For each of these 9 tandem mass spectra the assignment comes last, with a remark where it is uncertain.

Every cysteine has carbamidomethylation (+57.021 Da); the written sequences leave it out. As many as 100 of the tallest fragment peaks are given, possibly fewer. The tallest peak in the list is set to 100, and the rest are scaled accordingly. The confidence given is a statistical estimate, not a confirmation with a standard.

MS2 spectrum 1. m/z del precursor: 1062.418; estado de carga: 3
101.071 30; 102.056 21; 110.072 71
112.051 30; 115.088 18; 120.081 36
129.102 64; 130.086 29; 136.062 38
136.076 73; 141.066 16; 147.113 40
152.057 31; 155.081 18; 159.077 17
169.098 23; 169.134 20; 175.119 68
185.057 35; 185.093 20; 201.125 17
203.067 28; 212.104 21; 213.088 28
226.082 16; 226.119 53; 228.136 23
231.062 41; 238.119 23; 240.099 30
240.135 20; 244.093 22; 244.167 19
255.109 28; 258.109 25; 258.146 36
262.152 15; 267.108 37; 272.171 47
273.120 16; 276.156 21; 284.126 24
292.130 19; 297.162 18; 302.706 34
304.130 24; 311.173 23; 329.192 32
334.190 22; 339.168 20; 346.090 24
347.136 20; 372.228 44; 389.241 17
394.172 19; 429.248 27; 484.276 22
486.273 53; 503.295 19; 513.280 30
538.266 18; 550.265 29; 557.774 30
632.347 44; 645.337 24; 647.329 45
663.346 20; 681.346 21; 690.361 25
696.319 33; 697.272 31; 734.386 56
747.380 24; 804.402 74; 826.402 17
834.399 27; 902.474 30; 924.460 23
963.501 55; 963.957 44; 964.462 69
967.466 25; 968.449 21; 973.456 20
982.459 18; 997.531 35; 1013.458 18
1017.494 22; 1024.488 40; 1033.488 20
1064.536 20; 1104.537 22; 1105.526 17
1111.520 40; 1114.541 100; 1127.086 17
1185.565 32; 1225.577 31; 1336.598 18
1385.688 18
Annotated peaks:
m/z 147.113: y1+ +K
m/z 276.156: y2+ +E
m/z 389.241: y3+ +I
m/z 1017.494: y9+
m/z 1114.541: y10+ +P
m/z 557.774: y10++
m/z 1385.688: y13+ +SLA
m/z 826.402: y15++ +HE
m/z 924.460: y17++ +PV
m/z 231.062: b2+ +DD
m/z 346.090: b3+ +D
m/z 129.102: y1-H2O+
m/z 130.086: y1-NH3+
m/z 258.146: y2-H2O+
m/z 203.067: a2+
m/z 101.071: imm(Q)
m/z 102.056: imm(E)
m/z 110.072: imm(H)
Possible peptides:
1. DDDDS[+79.9663]ES[+79.9663]ADEVPVHESLAPDAAQNEIEK [0.90]
Order taken from the database: D4-V11, P12-V13, H14-E15, S16-A18, D20-E25

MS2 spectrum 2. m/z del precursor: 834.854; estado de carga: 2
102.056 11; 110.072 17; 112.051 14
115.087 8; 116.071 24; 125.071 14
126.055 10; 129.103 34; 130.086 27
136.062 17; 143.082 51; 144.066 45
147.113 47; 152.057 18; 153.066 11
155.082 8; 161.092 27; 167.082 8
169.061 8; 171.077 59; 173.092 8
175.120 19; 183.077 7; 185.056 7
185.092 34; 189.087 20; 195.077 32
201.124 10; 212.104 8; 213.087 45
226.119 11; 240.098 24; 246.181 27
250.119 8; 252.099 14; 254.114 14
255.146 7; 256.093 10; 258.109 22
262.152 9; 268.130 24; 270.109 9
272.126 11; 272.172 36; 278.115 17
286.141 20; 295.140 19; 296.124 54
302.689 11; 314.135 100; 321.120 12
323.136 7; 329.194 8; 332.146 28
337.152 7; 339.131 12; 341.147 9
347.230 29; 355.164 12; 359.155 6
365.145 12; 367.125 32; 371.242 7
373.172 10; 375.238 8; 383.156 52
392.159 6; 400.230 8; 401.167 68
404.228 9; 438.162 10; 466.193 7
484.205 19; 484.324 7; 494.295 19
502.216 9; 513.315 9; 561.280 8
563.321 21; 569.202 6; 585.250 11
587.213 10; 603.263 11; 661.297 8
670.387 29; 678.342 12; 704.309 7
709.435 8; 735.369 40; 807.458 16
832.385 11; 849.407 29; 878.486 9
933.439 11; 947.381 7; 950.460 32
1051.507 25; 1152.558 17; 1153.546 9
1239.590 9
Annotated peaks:
m/z 147.113: y1+ +K
m/z 246.181: y2+ +V
m/z 347.230: y3+ +T
m/z 494.295: y4+ +F
m/z 661.297: y5+ +S[+79.9663]
m/z 947.381: y8+ +NGD
m/z 144.066: b1+ +[+42.0106]-T
m/z 332.146: b3+ +ST
m/z 129.103: y1-H2O+
m/z 130.086: y1-NH3+
m/z 563.321: y5-H3PO4+
m/z 678.342: y6-H3PO4+
m/z 735.369: y7-H3PO4+
m/z 849.407: y8-H3PO4+
m/z 950.460: y9-H3PO4+
m/z 1051.507: y10-H3PO4+
m/z 1152.558: y11-H3PO4+
m/z 1239.590: y12-H3PO4+
m/z 213.087: b2-H2O+
m/z 314.135: b3-H2O+
m/z 401.167: b4-H2O+
m/z 502.216: b5-H2O+
m/z 603.263: b6-H2O+
m/z 704.309: b7-H2O+
m/z 116.071: a1+
Possible peptides:
1. [+42.0106]-TSTSTTTNGDS[+79.9663]FTVK [0.99]
Order taken from the database: S2-T3, S4-T7, N8-D10

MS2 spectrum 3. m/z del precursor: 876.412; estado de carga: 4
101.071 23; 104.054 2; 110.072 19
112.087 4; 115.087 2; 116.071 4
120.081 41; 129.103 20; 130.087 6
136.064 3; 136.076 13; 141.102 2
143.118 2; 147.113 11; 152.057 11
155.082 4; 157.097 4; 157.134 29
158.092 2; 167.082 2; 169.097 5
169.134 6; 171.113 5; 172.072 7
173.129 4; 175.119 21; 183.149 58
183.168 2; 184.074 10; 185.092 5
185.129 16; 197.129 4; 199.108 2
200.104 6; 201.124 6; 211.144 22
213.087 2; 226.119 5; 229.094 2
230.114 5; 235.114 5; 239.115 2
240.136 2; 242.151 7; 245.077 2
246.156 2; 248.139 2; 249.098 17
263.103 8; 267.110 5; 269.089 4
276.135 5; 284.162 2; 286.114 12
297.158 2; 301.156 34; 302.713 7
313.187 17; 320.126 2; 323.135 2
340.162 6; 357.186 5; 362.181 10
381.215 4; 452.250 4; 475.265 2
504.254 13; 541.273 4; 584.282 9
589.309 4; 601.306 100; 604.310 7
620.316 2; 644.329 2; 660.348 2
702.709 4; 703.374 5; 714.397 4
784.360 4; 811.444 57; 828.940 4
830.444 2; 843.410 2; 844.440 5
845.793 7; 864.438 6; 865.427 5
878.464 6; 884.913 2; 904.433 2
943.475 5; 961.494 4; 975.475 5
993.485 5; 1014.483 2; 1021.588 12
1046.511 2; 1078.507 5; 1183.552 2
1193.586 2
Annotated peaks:
m/z 175.119: y1+ +R
m/z 246.156: y2+ +A
m/z 504.254: y5+ +GSN
m/z 601.306: y6+ +P
m/z 301.156: y6++
m/z 714.397: y7+ +I
m/z 811.444: y8+ +P
m/z 1021.588: y10+ +PI
m/z 644.329: y12++ +S[+79.9663]V
m/z 185.129: b2+ +AI
m/z 313.187: b3+ +Q
m/z 158.092: y1-NH3+
m/z 584.282: y6-NH3+
m/z 1014.483: y20-H2O++
m/z 157.134: a2+
m/z 141.102: int PA-CO
m/z 155.082: int PG
m/z 169.097: int PA
m/z 169.134: int VP-CO
m/z 171.113: int TP-CO
m/z 183.149: int PI-CO
m/z 197.129: int VP
m/z 199.108: int TP
m/z 200.104: int AAG
m/z 211.144: int PI
m/z 239.115: int TH
m/z 242.151: int IQ
m/z 245.077: int DE
m/z 248.139: int QF-CO
m/z 263.103: int FD
m/z 276.135: int QF
m/z 320.126: int GFD
m/z 452.250: int PIPGS
m/z 101.071: imm(Q)
m/z 110.072: imm(H)
m/z 112.087: imm(R-NH3)
m/z 120.081: imm(F)
Possible peptides:
1. AIQFGFDES[+79.9663]PAITHSTPHAAGS[+79.9663]VPIPIPGSNAR [0.30]
2. AIQFGFDES[+79.9663]PAITHST[+79.9663]PHAAGSVPIPIPGSNAR [0.15]
3. AIQFGFDESPAITHST[+79.9663]PHAAGS[+79.9663]VPIPIPGSNAR [0.15]
4. AIQFGFDESPAITHS[+79.9663]TPHAAGS[+79.9663]VPIPIPGSNAR [0.05]
The fragments leave the site open.

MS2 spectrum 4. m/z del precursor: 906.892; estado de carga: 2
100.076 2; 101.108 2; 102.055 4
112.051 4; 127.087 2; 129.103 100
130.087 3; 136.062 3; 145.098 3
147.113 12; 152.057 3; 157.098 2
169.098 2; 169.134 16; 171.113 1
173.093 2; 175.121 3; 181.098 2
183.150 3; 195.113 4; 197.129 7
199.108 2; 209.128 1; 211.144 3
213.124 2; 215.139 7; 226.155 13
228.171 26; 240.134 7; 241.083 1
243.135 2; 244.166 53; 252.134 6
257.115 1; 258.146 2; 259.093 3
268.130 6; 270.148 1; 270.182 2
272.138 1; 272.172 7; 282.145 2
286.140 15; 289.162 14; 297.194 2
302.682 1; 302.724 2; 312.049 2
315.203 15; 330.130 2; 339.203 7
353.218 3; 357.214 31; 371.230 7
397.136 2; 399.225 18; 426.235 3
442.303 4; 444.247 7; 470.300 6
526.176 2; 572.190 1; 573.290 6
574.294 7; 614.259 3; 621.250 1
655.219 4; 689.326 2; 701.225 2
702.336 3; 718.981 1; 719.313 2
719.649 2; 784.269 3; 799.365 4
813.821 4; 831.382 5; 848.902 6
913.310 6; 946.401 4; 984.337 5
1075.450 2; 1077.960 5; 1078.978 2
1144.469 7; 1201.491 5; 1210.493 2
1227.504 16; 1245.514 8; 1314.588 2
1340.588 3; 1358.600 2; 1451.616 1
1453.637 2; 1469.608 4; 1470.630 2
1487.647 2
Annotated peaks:
m/z 147.113: y1+ +K
m/z 244.166: y2+ +P
m/z 315.203: y3+ +A
m/z 444.247: y4+ +E
m/z 573.290: y5+ +E
m/z 702.336: y6+ +E
m/z 831.382: y7+ +E
m/z 946.401: y8+ +D
m/z 1075.450: y9+ +E
m/z 228.171: b2+ +VK
m/z 357.214: b3+ +E
m/z 470.300: b4+ +I
m/z 129.103: y1-H2O+
m/z 130.087: y1-NH3+
m/z 226.155: y2-H2O+
m/z 297.194: y3-H2O+
m/z 426.235: y4-H2O+
m/z 1144.469: y10-H3PO4+
m/z 1245.514: y11-H3PO4+
m/z 1358.600: y12-H3PO4+
m/z 1487.647: y13-H3PO4+
m/z 211.144: b2-NH3+
m/z 339.203: b3-H2O+
m/z 442.303: a4+
m/z 330.130: int EEA
m/z 353.218: int KEI-H2O
m/z 371.230: int KEI
m/z 101.108: imm(K)
m/z 102.055: imm(E)
Possible peptides:
1. VKEITS[+79.9663]EDEEEEAPK [0.70]
2. VKEIT[+79.9663]SEDEEEEAPK [0.30]
The fragments leave the site open.

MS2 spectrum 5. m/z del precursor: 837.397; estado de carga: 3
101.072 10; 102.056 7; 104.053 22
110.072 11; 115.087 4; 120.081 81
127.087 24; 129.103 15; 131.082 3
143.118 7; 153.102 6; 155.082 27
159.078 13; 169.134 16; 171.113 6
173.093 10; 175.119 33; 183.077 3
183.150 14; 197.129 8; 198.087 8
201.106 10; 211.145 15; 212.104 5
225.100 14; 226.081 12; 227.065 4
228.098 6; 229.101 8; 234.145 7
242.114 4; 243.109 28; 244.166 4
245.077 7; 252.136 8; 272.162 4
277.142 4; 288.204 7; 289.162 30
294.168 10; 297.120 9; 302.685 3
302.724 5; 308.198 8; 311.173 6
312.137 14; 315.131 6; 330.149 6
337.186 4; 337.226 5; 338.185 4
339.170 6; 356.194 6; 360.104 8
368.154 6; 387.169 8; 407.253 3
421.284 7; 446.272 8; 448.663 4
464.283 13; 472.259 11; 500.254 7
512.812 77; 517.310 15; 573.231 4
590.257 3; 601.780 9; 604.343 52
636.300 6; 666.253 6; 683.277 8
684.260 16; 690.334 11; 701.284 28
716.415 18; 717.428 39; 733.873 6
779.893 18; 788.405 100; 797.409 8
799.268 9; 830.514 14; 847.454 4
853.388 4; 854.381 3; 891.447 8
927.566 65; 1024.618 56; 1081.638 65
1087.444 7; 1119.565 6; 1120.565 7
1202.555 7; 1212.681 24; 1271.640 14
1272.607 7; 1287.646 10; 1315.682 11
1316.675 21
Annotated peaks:
m/z 175.119: y1+ +R
m/z 288.204: y2+ +L
m/z 446.272: y4+ +SA
m/z 517.310: y5+ +A
m/z 604.343: y6+ +S
m/z 717.428: y7+ +L
m/z 830.514: y8+ +L
m/z 927.566: y9+ +P
m/z 464.283: y9++
m/z 1024.618: y10+ +P
m/z 512.812: y10++
m/z 1081.638: y11+ +G
m/z 1212.681: y12+ +M
m/z 159.078: b2+ +TG
m/z 799.268: b8+
m/z 847.454: y17-H2O++
m/z 228.098: b3-H3PO4+
m/z 315.131: b4-H3PO4+
m/z 573.231: b7-H3PO4+
m/z 701.284: b8-H3PO4+
m/z 1087.444: b12-H3PO4+
m/z 131.082: a2+
m/z 252.136: int GPP
m/z 272.162: int TGL
m/z 308.198: int PPL
m/z 312.137: int PMT-H2O
m/z 330.149: int PMT
m/z 387.169: int PMTG
m/z 421.284: int PPLL
m/z 500.254: int PMTGL
m/z 101.072: imm(Q)
m/z 104.053: imm(M)
Possible peptides:
1. TGS[+79.9663]SSGNQPMTGLMGPPLLSASALR [0.40]
2. TGSS[+79.9663]SGNQPMTGLMGPPLLSASALR [0.25]
3. TGSSS[+79.9663]GNQPMTGLMGPPLLSASALR [0.25]
The fragments leave the site open.

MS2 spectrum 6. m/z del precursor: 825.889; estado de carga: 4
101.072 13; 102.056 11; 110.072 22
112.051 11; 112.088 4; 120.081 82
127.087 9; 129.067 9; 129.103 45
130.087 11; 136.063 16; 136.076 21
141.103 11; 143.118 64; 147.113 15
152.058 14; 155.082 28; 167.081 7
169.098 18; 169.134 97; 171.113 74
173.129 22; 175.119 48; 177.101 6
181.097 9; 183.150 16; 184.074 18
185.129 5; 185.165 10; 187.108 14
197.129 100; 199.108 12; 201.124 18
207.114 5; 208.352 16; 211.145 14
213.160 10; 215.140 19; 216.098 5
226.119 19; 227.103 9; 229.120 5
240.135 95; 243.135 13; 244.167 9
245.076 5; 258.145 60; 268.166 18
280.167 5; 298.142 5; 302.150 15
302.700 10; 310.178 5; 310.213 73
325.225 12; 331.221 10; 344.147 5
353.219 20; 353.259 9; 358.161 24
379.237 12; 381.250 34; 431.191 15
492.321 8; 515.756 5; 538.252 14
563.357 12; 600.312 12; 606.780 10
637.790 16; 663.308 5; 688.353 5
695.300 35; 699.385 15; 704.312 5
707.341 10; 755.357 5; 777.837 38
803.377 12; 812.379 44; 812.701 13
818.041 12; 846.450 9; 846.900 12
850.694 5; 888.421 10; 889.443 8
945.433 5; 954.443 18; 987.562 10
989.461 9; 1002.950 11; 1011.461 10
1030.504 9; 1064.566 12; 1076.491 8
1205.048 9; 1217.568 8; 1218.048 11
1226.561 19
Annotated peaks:
m/z 175.119: y1+ +R
m/z 331.221: y2+ +R
m/z 688.353: y6+
m/z 538.252: y10++
m/z 606.780: y11++ +H
m/z 663.308: y12++ +L
m/z 812.379: y15++ +PNS
m/z 850.694: y24+++
m/z 171.113: b2+ +AV
m/z 258.145: b3+ +S
m/z 755.357: y14-NH3++
m/z 803.377: y15-H2O++
m/z 846.900: y16-H3PO4++
m/z 954.443: y19-H3PO4++
m/z 1011.461: y20-H3PO4++
m/z 1226.561: y24-H3PO4++
m/z 240.135: b3-H2O+
m/z 353.219: b4-H2O+
m/z 143.118: a2+
m/z 216.098: int GGT
m/z 226.119: int APG
m/z 302.150: int PGF
m/z 310.213: int LPV
m/z 381.250: int PVLA
m/z 431.191: int PGFE
m/z 102.056: imm(E)
m/z 110.072: imm(H)
m/z 112.088: imm(R-NH3)
m/z 120.081: imm(F)
Possible peptides:
1. AVSLPVLAPGFENGGTS[+79.9663]PNSLHGSNEGNGERR [0.85]
Order taken from the database: A1-V2, L4-A8, P9-S17, P18-S20, G23-E26, G27-E30

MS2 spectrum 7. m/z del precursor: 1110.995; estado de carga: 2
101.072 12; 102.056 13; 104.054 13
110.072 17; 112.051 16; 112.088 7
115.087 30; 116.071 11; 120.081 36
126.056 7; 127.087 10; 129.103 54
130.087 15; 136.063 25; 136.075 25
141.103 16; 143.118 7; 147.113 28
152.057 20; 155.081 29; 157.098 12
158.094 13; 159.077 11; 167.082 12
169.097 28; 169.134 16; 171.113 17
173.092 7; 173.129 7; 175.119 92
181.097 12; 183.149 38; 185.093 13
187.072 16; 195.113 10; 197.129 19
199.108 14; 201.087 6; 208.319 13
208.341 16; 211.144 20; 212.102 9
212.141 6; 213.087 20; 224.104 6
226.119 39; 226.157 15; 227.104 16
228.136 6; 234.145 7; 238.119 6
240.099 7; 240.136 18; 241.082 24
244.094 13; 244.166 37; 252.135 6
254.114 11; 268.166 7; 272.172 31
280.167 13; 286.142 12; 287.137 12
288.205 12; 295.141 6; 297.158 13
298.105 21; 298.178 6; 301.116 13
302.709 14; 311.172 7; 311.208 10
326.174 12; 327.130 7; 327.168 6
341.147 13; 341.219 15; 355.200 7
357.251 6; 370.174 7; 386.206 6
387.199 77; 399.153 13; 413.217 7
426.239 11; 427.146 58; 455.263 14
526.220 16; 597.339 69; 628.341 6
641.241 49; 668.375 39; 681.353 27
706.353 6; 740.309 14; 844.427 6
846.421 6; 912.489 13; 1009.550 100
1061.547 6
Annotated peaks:
m/z 175.119: y1+ +R
m/z 387.199: y3+ +PD
m/z 597.339: y5+ +PI
m/z 668.375: y6+ +A
m/z 912.489: y8+ +PF
m/z 1009.550: y9+ +P
m/z 187.072: b2+ +DA
m/z 244.094: b3+ +G
m/z 341.147: b4+ +P
m/z 158.094: y1-NH3+
m/z 370.174: y3-NH3+
m/z 159.077: a2+
m/z 226.119: int AGP
m/z 268.166: int GPL
m/z 280.167: int PLS-H2O
m/z 298.178: int PLS
m/z 326.174: int IPD
m/z 355.200: int GPLS
m/z 413.217: int PPFA
m/z 426.239: int PLSAG
m/z 112.088: imm(R-NH3)
m/z 120.081: imm(F)
Possible peptides:
1. DAGPLSAGSSSS[+79.9663]DPPFAPIPDR [0.25]
2. DAGPLSAGSSS[+79.9663]SDPPFAPIPDR [0.20]
3. DAGPLSAGSS[+79.9663]SSDPPFAPIPDR [0.20]
4. DAGPLS[+79.9663]AGSSSSDPPFAPIPDR [0.15]
The fragments leave the site open.

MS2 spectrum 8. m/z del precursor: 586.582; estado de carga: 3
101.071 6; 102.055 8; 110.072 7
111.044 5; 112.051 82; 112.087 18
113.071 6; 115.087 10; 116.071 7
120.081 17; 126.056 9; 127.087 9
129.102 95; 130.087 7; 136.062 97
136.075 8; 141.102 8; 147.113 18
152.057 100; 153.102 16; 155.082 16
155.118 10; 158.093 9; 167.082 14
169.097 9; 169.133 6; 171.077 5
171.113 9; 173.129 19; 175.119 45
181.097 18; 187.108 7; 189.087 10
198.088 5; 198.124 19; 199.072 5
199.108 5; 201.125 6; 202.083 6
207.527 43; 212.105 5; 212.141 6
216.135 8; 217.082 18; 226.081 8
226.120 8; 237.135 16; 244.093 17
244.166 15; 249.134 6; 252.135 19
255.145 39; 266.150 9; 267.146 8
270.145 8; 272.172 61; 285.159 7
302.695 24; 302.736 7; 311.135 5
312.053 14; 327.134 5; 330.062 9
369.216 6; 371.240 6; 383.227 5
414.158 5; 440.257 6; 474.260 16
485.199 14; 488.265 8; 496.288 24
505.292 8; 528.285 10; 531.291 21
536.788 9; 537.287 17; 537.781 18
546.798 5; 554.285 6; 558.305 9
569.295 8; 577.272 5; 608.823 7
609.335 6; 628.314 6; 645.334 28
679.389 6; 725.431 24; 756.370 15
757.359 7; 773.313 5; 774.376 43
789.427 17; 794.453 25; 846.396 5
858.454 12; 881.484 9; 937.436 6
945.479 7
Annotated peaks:
m/z 175.119: y1+ +R
m/z 272.172: y2+ +P
m/z 531.291: y5+ +GTT
m/z 266.150: y5++
m/z 645.334: y6+ +N
m/z 774.376: y7+ +E
m/z 217.082: b2+ +SE
m/z 158.093: y1-NH3+
m/z 255.145: y2-NH3+
m/z 628.314: y6-NH3+
m/z 756.370: y7-H2O+
m/z 199.072: b2-H2O+
m/z 414.158: b4-H3PO4+
m/z 485.199: b5-H3PO4+
m/z 773.313: b8-H3PO4+
m/z 189.087: a2+
m/z 101.071: imm(Q)
m/z 102.055: imm(E)
m/z 112.087: imm(R-NH3)
Possible peptides:
1. SES[+79.9663]QASNSIENGTTPR [0.60]
2. SESQAS[+79.9663]NSIENGTTPR [0.20]
3. SESQASNS[+79.9663]IENGTTPR [0.15]
The fragments leave the site open.

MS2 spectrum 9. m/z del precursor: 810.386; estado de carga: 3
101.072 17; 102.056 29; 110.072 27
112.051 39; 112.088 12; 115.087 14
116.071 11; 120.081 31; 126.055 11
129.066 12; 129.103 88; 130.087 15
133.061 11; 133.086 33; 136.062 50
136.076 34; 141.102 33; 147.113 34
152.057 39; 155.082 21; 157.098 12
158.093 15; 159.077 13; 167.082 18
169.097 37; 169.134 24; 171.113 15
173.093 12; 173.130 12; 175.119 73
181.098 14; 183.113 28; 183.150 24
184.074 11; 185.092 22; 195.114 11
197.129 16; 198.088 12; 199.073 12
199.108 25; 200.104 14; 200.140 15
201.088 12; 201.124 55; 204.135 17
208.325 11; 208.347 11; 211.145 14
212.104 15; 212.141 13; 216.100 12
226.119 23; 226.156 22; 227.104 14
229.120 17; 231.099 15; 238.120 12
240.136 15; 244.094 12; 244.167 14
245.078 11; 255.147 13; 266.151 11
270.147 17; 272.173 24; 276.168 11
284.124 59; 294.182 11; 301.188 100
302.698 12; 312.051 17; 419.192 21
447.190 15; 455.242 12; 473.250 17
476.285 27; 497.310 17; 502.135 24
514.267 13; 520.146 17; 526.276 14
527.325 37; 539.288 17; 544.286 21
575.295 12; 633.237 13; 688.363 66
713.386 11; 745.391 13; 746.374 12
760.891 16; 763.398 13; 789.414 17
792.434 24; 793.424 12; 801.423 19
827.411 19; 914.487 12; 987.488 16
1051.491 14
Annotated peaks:
m/z 175.119: y1+ +R
m/z 276.168: y2+ +T
m/z 476.285: y4+ +SL
m/z 688.363: y6+ +PD
m/z 789.414: y7+ +T
m/z 226.156: b2+ +KP
m/z 157.098: b3++ +S
m/z 497.310: b5+ +IA
m/z 158.093: y1-NH3+
m/z 112.088: imm(R-NH3)
Possible peptides:
1. KPSIAPS[+79.9663]TTSTNLDM[+15.9949]TPDSLTR [0.30]
2. KPSIAPSTTS[+79.9663]TNLDM[+15.9949]TPDSLTR [0.20]
3. KPSIAPSTTST[+79.9663]NLDM[+15.9949]TPDSLTR [0.15]
4. KPSIAPST[+79.9663]TSTNLDM[+15.9949]TPDSLTR [0.10]
The fragments leave the site open.

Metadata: Biological source: Neurospora crassa. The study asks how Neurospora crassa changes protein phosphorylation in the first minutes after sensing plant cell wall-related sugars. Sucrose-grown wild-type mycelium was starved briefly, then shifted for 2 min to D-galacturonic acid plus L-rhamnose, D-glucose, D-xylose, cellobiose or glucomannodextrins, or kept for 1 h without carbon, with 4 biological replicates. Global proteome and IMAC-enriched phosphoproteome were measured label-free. The peptides come from proteins digested with trypsin. Spectra were acquired on Q Exactive.